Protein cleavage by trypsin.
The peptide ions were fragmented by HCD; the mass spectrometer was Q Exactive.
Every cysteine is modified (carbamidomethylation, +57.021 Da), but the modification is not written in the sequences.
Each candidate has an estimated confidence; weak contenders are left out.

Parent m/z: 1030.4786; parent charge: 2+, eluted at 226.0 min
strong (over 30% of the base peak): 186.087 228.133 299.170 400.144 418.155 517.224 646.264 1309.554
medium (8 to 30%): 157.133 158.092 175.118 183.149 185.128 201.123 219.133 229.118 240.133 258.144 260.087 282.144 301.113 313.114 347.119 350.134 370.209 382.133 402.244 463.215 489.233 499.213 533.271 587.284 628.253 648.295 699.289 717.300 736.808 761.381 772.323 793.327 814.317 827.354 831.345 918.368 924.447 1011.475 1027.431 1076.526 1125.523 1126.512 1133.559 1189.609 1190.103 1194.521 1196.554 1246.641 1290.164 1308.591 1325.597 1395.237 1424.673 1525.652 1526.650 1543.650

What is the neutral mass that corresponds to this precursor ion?
2058.943 Da, from (m/z − 1.00728) × 2.

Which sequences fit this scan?
SGDSAVEANSYLDYAINALS
Chance of being right: 99%

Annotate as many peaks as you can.
mz,ion
201.123,y2-H2O
219.133,y2
240.133,int SAV-H2O
258.144,int SAV
260.087,b3
299.170,int AIN
347.119,b4
350.134,int DYA
370.209,int AINA
400.144,b5-H2O
418.155,b5
463.215,int LDYA
499.213,b6-H2O
517.224,b6
628.253,b7-H2O
646.264,b7
699.289,b8-H2O
717.300,b8
814.317,b9-NH3
831.345,b9
918.368,b10
1194.521,b12
1309.554,b13
1525.652,b15-H2O
1526.650,b15-H2O M+1
1543.650,b15